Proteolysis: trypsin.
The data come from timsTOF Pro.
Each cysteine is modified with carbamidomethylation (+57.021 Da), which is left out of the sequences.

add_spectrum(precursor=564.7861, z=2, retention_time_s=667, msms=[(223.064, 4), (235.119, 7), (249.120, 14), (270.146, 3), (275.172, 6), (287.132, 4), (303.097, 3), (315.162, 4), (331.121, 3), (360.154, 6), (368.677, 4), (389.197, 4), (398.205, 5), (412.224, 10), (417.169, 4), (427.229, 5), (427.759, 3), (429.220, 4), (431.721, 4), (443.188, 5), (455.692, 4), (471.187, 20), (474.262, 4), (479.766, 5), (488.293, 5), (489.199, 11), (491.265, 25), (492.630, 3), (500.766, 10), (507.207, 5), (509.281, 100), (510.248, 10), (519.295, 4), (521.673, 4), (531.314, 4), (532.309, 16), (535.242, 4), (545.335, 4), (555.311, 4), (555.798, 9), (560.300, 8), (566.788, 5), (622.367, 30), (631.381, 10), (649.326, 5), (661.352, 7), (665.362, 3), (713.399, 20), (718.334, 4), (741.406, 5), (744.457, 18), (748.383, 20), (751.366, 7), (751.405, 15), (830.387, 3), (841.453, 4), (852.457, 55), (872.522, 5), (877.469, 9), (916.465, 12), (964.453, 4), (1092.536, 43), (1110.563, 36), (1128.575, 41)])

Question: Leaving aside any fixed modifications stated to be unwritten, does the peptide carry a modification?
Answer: No, nothing to report.

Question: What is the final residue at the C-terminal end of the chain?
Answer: K, that is, lysine.

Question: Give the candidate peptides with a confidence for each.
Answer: EFTEIPHAGK, probability 0.99

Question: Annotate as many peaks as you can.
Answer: 275.17 y3, 412.22 y4, 509.28 y5, 622.37 y6, 751.41 y7, 852.46 y8, 507.21 b4, 491.27 y9-H2O(2+), 360.15 b3-H2O, 489.20 b4-H2O, 964.45 b9-H2O, 249.12 a2

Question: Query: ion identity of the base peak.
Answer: The signal at m/z 509.281 corresponds to y5, namely the last 5 residues (PHAGK), charge 1+.